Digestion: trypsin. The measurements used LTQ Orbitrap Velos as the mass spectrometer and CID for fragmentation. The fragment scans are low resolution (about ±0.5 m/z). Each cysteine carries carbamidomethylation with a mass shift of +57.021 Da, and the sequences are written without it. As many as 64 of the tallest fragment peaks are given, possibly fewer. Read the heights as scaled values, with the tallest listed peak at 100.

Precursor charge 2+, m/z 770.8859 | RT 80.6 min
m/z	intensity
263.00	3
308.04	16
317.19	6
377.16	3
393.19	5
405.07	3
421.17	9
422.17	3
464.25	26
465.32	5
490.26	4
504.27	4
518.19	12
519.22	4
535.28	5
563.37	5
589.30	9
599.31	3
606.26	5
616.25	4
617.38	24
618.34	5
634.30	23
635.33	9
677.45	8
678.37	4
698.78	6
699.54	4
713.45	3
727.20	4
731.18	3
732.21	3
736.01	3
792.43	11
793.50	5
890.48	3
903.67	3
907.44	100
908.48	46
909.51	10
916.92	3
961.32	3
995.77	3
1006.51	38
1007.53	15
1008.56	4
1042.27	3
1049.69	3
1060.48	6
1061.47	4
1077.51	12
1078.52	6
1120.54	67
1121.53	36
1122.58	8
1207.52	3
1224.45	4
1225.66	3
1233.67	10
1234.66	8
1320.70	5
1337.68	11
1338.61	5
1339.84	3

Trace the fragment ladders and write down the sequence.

Precursor m/z 770.8859, charge 2+, neutral mass 1539.757 Da.

y series, C-terminal end first, starting from the mass of water plus a proton (19.018):
y ion 317.19: +298.17 = an open gap
y ion 464.25: +147.06 = F
y ion 563.37: +99.12 = V
y ion 677.45: +114.08 = N
y ion 792.43: +114.98 = D
y ion 907.44: +115.01 = D
y ion 1006.51: +99.07 = V
y ion 1120.54: +114.03 = N
y ion 1233.67: +113.13 = L/I
From the end of the y ladder to the whole peptide (MH+): 307.09 = a gap that fits C(+57.02) + F, or C(+57.02) + M(+15.99) (order open)

b series from the N-terminal end, starting value H+ (1.007):
b ion 308.04: +307.03 = a gap that fits C(+57.02) + F, or C(+57.02) + M(+15.99) (order open)
b ion 421.17: +113.13 = L/I
b ion 535.28: +114.11 = N
b ion 634.30: +99.02 = V
b ion 1077.51: +443.21 = an open gap
b ion 1224.45: +146.94 = F
b ion 1337.68: +113.23 = L/I
From the last b ion to the whole peptide (MH+ - H2O): 185.07 = a gap that fits A + N, or G + K/Q (order open)

Sequence with mass gaps: (307.03 Da)LNVDDNVFL(185.07 Da). I and L are not distinguished.

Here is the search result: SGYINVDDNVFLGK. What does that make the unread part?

307.03 Da is SGY, whose residues add up to 307.117.
185.07 Da is GK, whose residues add up to 185.116.
Its calculated mass is 1539.757 Da, and the precursor gives 1539.757.

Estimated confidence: 0.99
Fragment ions:
m/z 317.19: y3
m/z 464.25: y4
m/z 563.37: y5
m/z 677.45: y6
m/z 792.43: y7
m/z 907.44: y8
m/z 1006.51: y9
m/z 1120.54: y10
m/z 1233.67: y11
m/z 308.04: b3
m/z 421.17: b4
m/z 535.28: b5
m/z 634.30: b6
m/z 1077.51: b10
m/z 1224.45: b11
m/z 1337.68: b12
m/z 890.48: y8-NH3
m/z 518.19: b5-NH3
m/z 616.25: b6-H2O
m/z 961.32: b9-NH3
m/z 1060.48: b10-NH3
m/z 1207.52: b11-NH3
m/z 1320.70: b12-NH3
m/z 393.19: a4
m/z 606.26: a6
m/z 617.38: b6-NH3 or y11(2+)
m/z 422.17: b4 iso1
m/z 465.32: y4 iso1
m/z 519.22: b5-NH3 iso1
m/z 635.33: b6 iso1
m/z 678.37: y6 iso1
m/z 793.50: y7 iso1
m/z 908.48: y8 iso1
m/z 1007.53: y9 iso1
m/z 1061.47: b10-NH3 iso1
m/z 1078.52: b10 iso1
m/z 1121.53: y10 iso1
m/z 1234.66: y11 iso1
m/z 1338.61: b12 iso1